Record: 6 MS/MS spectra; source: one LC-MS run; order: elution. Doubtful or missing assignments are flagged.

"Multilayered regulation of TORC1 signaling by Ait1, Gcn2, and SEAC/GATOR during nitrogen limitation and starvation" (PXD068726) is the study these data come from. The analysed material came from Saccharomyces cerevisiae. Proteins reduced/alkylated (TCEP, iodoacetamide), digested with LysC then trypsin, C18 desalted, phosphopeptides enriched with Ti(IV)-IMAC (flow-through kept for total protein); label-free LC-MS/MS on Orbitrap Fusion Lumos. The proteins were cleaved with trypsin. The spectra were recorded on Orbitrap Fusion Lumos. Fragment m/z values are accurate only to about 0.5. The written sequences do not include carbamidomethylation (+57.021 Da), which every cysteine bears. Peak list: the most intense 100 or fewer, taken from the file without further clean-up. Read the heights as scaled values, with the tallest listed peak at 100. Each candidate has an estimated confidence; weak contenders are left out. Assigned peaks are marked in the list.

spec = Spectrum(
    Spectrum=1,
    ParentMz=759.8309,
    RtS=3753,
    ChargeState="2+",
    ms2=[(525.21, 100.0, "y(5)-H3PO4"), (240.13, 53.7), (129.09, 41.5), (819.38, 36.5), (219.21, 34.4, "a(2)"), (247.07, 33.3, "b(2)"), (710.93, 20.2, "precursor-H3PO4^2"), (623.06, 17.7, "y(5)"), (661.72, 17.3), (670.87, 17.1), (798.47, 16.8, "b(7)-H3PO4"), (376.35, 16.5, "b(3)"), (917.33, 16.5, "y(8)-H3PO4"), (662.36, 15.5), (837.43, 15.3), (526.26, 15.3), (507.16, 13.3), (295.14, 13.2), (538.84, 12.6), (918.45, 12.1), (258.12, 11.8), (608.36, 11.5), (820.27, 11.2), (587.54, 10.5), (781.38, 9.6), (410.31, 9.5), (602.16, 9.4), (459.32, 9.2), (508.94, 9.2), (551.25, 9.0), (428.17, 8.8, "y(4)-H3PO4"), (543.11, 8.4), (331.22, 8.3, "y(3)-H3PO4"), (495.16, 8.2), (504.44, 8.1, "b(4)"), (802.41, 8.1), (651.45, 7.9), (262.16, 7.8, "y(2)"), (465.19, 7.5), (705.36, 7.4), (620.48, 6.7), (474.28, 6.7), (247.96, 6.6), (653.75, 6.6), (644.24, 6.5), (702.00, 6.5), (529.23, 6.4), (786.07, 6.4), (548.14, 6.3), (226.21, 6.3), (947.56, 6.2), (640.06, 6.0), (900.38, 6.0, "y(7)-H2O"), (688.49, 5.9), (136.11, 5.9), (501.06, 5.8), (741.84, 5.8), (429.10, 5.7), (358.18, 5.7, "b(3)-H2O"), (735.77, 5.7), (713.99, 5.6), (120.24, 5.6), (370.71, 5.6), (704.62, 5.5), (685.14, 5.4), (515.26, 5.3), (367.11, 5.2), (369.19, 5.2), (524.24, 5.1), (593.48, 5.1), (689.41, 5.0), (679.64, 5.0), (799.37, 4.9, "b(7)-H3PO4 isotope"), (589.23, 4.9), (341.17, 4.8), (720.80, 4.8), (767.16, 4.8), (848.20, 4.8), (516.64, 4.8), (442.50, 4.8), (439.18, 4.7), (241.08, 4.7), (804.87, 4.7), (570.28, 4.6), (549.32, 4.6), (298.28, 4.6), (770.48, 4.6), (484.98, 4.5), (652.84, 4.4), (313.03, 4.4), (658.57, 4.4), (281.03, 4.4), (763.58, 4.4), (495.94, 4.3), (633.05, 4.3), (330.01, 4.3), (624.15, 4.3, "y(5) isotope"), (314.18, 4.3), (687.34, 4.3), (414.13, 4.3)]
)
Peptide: FVEKPNT[+79.9663]PPS[+79.9663]SR
Match confidence: 75%
Also possible: FVEKPNT[+79.9663]PPSS[+79.9663]R (20%)
Too few site-determining ions to place the modification firmly.
Protein's organism: Saccharomyces cerevisiae
Neutral mass: 1517.647 Da

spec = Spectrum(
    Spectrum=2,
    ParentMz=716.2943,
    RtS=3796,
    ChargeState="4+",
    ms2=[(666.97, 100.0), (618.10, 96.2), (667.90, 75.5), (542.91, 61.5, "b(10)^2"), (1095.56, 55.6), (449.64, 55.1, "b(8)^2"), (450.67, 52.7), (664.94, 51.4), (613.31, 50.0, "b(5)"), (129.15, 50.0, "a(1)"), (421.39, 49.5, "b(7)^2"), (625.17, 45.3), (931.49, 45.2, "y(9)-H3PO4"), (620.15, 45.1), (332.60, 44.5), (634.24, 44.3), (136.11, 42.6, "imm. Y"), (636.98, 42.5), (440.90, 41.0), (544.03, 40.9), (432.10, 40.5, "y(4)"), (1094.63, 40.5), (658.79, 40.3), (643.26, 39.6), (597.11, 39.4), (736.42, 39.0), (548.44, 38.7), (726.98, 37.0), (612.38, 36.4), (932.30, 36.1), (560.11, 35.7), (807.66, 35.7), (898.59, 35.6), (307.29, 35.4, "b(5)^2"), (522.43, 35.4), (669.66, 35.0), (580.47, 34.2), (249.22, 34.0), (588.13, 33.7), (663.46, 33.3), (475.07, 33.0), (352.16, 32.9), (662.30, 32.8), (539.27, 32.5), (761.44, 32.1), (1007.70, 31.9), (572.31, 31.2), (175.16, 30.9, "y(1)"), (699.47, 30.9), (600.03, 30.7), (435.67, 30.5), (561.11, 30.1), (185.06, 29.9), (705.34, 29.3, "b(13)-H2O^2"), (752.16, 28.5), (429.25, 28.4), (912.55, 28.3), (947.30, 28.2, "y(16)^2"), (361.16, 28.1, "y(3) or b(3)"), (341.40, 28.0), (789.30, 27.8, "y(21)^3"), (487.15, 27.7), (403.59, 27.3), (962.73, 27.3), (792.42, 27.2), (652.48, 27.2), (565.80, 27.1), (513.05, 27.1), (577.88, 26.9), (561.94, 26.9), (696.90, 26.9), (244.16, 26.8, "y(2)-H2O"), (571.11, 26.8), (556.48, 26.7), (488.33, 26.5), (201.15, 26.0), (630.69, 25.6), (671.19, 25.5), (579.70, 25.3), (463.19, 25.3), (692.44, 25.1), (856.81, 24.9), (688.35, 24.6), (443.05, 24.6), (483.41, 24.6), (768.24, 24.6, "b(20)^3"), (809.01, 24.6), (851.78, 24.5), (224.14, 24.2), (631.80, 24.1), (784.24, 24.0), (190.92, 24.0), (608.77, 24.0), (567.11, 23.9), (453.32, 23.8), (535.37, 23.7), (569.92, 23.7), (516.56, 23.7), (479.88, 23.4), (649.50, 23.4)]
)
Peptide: RGM[+15.9949]HDNNGADLDDKDYGS[+79.9663]EDEAVSR
Match confidence: 60%
Also possible: RGM[+15.9949]HDNNGADLDDKDY[+79.9663]GSEDEAVSR (25%); RGM[+15.9949]HDNNGADLDDKDYGSEDEAVS[+79.9663]R (10%)
Too few site-determining ions to place the modification firmly.
Protein's organism: Saccharomyces cerevisiae
Neutral mass: 2861.148 Da

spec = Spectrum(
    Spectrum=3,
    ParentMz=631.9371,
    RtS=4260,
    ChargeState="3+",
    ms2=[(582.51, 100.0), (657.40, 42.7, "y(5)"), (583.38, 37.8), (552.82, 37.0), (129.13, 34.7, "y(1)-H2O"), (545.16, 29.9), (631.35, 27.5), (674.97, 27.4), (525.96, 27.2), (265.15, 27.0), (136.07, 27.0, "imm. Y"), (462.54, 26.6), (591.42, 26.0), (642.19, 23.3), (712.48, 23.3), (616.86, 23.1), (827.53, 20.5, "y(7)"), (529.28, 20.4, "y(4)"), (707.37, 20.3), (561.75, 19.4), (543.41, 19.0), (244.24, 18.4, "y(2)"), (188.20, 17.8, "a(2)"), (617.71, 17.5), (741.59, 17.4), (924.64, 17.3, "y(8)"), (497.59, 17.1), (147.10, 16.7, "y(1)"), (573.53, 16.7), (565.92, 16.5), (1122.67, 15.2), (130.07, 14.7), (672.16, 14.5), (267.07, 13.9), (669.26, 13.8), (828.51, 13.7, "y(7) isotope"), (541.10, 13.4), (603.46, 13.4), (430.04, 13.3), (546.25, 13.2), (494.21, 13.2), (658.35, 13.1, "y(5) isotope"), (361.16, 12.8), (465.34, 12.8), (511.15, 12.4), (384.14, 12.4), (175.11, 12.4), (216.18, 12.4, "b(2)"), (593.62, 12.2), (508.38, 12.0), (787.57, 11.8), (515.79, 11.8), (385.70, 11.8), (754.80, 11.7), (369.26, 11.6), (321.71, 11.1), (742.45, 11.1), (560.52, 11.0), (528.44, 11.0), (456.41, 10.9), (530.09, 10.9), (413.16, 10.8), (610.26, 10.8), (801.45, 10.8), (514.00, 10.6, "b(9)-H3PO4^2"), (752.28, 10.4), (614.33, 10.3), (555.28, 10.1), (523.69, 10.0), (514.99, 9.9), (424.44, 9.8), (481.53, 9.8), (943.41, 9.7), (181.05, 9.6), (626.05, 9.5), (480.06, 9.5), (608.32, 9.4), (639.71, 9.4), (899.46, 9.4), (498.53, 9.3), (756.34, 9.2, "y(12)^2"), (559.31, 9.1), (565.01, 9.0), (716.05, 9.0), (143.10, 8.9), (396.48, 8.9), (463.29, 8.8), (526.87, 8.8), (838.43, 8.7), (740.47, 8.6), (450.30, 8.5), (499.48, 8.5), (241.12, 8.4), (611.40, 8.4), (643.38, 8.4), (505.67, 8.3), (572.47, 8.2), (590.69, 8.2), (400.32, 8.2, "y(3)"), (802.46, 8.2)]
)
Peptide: NTS[+79.9663]YQES[+79.9663]PGLQERPK
Match confidence: 85%
Also possible: NT[+79.9663]SYQES[+79.9663]PGLQERPK (15%)
Too few site-determining ions to place the modification firmly.
Calculated monoisotopic mass: 1892.7707 Da
Explained intensity: 18%
Protein's organism: Saccharomyces cerevisiae
Neutral mass: 1892.789 Da
Stretches of unproven order: N1-T2, Y4-S7, G9-L10

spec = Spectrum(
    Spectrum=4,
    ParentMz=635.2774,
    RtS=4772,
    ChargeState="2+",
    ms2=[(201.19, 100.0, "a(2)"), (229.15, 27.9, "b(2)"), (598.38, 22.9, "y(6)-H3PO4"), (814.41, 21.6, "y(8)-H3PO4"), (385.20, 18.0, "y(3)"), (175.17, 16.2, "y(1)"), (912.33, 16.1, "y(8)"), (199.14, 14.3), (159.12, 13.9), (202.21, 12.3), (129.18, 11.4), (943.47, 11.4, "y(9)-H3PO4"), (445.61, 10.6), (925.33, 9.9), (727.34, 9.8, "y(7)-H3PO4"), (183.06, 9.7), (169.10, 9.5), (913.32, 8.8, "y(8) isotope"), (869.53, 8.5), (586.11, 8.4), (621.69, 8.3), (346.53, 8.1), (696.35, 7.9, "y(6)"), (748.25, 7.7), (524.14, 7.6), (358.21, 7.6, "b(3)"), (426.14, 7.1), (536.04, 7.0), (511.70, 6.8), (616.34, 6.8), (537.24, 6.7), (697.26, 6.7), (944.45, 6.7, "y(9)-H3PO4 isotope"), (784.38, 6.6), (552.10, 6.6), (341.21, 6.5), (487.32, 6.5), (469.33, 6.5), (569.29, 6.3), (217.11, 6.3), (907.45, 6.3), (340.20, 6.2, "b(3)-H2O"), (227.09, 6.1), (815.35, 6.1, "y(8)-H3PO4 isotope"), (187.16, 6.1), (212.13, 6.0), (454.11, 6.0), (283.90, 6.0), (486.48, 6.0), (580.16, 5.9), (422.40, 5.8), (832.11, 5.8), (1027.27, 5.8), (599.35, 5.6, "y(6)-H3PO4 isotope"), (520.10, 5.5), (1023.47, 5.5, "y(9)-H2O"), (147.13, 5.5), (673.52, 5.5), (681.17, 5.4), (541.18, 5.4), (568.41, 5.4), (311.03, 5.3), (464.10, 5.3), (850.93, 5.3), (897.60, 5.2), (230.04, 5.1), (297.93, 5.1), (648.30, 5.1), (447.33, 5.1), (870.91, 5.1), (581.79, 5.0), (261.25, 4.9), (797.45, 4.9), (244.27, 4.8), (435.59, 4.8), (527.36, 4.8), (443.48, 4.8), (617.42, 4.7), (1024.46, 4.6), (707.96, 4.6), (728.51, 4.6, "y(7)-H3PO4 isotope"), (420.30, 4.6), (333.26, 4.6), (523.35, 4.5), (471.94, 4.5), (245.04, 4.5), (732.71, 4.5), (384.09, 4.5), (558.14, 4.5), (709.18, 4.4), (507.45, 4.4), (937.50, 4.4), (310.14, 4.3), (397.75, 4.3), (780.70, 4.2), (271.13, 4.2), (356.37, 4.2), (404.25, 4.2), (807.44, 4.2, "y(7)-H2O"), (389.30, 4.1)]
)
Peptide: DLESEGSS[+79.9663]PIR
Match confidence: 90%
Also possible: DLESEGS[+79.9663]SPIR (5%)
Too few site-determining ions to place the modification firmly.
Calculated monoisotopic mass: 1268.5286 Da
Explained intensity: 38%
Protein's organism: Saccharomyces cerevisiae
Neutral mass: 1268.540 Da
Stretches of unproven order: D1-L2, S4-E5, G6-S8, P9-I10

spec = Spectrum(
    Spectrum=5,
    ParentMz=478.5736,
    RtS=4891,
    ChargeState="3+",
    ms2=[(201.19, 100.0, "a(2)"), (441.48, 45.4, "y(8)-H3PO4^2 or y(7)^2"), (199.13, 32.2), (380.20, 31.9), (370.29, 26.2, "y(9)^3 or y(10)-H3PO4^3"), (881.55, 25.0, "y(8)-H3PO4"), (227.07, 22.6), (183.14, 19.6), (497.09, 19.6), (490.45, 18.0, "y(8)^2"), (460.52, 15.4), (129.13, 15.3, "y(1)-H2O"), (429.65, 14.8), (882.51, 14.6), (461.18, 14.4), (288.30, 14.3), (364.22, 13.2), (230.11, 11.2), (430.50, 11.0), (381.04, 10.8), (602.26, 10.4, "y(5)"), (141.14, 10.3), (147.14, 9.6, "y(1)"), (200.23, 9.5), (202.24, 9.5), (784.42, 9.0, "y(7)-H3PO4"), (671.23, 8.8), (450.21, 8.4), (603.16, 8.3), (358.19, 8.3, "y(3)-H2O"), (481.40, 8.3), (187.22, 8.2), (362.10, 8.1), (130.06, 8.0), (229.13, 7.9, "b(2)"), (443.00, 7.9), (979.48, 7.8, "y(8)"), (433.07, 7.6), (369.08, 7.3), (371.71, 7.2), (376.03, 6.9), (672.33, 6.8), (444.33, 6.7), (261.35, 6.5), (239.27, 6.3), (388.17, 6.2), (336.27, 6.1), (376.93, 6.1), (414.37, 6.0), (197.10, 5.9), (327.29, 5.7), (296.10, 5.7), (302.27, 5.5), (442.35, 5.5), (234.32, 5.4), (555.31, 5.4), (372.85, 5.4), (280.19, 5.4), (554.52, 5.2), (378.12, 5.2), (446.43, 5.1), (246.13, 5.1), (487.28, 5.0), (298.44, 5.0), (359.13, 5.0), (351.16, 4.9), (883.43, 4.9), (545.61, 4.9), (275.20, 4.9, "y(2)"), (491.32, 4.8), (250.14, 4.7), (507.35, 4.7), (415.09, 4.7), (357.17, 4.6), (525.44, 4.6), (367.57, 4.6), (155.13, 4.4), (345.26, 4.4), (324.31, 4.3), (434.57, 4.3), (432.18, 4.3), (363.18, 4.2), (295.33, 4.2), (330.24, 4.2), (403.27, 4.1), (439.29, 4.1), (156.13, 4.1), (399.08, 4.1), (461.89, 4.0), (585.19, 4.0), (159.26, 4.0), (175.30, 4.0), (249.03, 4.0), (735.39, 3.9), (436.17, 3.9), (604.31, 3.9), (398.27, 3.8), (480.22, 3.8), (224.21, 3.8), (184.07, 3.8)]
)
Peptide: DLPEPIS[+79.9663]PETKK
Match confidence: 95%
Calculated monoisotopic mass: 1432.6851 Da
Explained intensity: 31%
Protein's organism: Saccharomyces cerevisiae
Neutral mass: 1432.699 Da
Stretches of unproven order: D1-L2, P3-E4, P5-S7, P8-T10

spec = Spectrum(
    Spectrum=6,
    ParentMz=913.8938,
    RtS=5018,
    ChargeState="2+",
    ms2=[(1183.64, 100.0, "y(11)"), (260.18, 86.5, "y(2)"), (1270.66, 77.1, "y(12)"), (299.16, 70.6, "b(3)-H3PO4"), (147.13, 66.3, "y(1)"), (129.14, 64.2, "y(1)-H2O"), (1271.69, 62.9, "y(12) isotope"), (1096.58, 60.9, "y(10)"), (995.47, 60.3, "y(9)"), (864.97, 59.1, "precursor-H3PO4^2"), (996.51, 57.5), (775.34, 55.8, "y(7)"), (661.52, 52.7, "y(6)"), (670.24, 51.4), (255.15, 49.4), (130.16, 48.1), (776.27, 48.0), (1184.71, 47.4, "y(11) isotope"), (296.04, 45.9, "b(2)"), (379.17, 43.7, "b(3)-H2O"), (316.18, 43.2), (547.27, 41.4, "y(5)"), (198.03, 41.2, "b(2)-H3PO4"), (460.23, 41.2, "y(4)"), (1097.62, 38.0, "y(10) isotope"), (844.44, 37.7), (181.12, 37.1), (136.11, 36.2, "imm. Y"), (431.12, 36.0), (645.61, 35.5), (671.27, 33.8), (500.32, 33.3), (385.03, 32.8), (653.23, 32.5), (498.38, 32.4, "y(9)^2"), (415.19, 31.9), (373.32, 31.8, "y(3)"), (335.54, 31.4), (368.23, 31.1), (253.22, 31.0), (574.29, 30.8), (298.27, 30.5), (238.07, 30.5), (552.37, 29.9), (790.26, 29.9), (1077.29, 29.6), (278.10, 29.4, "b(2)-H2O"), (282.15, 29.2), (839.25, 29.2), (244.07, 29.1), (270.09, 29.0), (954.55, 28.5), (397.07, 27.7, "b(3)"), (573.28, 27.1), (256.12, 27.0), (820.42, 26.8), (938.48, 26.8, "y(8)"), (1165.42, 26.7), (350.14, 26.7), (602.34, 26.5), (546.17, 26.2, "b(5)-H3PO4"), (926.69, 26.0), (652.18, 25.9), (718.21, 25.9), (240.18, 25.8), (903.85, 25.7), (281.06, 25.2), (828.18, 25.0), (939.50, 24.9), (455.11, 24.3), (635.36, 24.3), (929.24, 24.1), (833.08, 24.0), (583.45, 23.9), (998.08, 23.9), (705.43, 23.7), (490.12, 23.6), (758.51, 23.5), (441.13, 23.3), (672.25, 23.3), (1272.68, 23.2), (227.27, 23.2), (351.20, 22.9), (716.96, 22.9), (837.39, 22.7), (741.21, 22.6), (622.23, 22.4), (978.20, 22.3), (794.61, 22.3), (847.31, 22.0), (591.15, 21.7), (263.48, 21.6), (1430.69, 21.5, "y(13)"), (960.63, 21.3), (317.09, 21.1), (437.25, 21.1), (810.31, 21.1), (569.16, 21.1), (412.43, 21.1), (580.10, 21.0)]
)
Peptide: S[+79.9663]QTCSSTGYNNSSILK
Match confidence: 99%
Calculated monoisotopic mass: 1825.7554 Da
Explained intensity: 39%
Protein's organism: Saccharomyces cerevisiae
Neutral mass: 1825.773 Da
Stretches of unproven order: S1-Q2